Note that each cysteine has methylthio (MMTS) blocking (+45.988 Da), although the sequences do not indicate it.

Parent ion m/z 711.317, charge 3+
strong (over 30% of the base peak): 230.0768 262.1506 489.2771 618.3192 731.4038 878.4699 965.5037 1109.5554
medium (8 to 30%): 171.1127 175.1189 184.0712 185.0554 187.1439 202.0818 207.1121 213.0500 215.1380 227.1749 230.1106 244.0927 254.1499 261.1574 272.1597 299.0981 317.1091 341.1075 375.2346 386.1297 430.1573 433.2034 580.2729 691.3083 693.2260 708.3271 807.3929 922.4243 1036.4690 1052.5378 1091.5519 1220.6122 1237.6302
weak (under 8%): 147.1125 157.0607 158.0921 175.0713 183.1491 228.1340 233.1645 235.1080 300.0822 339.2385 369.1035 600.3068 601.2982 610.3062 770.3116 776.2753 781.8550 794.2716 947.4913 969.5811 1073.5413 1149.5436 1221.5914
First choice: NDSSSSDTTQGSSFLENISR
Posterior probability: 0.99
Other possibilities: -
Mods: none
Explained intensity: 71%
Bond coverage: 14 of 19
Species: Saccharomyces cerevisiae
Precursor neutral mass: 2130.929 Da
Annotated peaks: 175.1189 -> y1, 262.1506 -> y2, 375.2346 -> y3, 489.2771 -> y4, 618.3192 -> y5, 731.4038 -> y6, 878.4699 -> y7, 965.5037 -> y8, 1052.5378 -> y9, 1109.5554 -> y10, 230.0768 -> b2, 317.1091 -> b3, 693.2260 -> b7, 794.2716 -> b8, 158.0921 -> y1-NH3, 600.3068 -> y5-H2O, 601.2982 -> y5-NH3, 947.4913 -> y8-H2O, 1091.5519 -> y10-H2O, 610.3062 -> y11-H2O++, 213.0500 -> b2-NH3, 299.0981 -> b3-H2O, 300.0822 -> b3-NH3, 386.1297 -> b4-H2O, 776.2753 -> b8-H2O, 202.0818 -> a2, 157.0607 -> internal SS-H2O, 175.0713 -> internal SS, 207.1121 -> internal SF-CO, 228.1340 -> internal NI, 233.1645 -> internal FL-CO, 235.1080 -> internal SF, 244.0927 -> internal EN, 261.1574 -> internal FL

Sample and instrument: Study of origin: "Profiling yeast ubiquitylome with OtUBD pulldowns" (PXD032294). Species of origin: Saccharomyces cerevisiae. Sample details: material: whole cell lysate, affinity pulldown eluate; medium: YPD; time: mid-exponential phase. Proteolytic enzyme: trypsin. The instrument was Q Exactive.